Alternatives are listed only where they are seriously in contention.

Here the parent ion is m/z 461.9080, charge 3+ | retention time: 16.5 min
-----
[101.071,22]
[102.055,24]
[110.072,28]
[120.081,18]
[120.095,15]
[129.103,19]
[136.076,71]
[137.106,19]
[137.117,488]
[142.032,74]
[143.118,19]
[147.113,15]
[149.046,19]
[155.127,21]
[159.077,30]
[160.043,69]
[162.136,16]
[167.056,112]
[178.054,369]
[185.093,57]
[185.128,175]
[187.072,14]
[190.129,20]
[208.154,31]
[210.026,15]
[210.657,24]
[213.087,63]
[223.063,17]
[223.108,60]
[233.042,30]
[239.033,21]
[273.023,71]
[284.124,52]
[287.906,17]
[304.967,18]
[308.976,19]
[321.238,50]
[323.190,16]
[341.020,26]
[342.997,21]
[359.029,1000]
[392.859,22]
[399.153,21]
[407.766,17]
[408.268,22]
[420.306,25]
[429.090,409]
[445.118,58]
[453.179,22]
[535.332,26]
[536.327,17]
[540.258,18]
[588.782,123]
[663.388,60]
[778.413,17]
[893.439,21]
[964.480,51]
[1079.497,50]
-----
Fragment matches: 185.128 (y1 +R(+10.01)) | 321.238 (y2 +K(+8.01)) | 420.306 (y3 +V) | 210.657 (y3++) | 535.332 (y4 +D) | 663.388 (y5 +Q) | 778.413 (y6 +D) | 893.439 (y7 +D) | 964.480 (y8 +A) | 1079.497 (y9 +D) | 540.258 (y9++) | 588.782 (y10++ +P) | 392.859 (y10+++) | 208.154 (b2 +K(+8.01)A) | 323.190 (y5-H2O++) | 101.071 (imm. Q)
Leading candidate: K(+8.01)APDADDQDVK(+8.01)R(+10.01)
ID confidence: near certain
Modifications: a heavy SILAC label on K1, a heavy SILAC label on K11 and a heavy SILAC label on R12
Theoretical neutral mass: 1382.7000 Da
Backbone bonds with an ion: 10 of 11
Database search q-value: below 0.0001
Observed mass: 1382.702 Da

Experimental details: Recorded for this sample: organism: Homo sapiens; hepatitis C virus; strain: Huh7.5; material: cell lysate streptavidin pull-down; extract: biotinylated proteins, streptavidin enrichment, in-gel trypsin digest. The enzyme used for digestion was trypsin. Recorded with HCD fragmentation (instrument: Q Exactive).